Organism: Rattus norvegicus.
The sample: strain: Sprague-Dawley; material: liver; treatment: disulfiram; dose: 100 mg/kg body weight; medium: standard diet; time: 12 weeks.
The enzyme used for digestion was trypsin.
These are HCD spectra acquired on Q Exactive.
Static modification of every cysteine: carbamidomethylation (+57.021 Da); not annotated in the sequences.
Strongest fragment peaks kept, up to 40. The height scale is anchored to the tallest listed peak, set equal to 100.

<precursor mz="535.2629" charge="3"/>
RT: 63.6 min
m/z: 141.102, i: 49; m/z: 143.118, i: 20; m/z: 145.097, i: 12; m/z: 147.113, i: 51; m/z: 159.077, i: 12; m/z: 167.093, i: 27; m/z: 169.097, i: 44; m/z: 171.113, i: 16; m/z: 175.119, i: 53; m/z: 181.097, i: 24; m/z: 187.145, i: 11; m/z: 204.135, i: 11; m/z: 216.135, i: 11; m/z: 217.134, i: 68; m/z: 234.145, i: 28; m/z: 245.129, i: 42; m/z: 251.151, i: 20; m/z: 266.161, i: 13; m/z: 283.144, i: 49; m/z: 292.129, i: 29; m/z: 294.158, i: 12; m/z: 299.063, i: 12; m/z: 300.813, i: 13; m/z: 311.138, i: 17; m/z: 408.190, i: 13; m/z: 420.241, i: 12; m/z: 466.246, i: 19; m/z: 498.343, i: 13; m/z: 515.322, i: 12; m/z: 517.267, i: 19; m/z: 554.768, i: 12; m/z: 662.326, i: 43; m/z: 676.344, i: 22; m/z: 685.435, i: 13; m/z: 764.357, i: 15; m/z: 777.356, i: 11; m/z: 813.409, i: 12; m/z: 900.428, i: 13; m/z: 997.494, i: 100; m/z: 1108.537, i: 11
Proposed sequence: APFYQPSHAEELSK
Confidence: 99%
Other candidates: none
Precursor mass error: -0.6 ppm
Explained intensity: 37%
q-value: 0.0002
From protein: Ectonucleotide pyrophosphatase/phosphodiesterase family member 3 (Enpp3, P97675)
Protein positions: 545-558
Species: Rattus norvegicus
Annotated peaks: 141.10 is a2 | 147.11 is y1 | 169.10 is b2 | 216.14 is y2-H2O | 234.15 is y2 | 294.16 is y5-H2O^2 | 408.19 is int PFY | 554.77 is y10-NH3^2 | 676.34 is y6 | 813.41 is y7 | 997.49 is y9 | 1108.54 is y10-NH3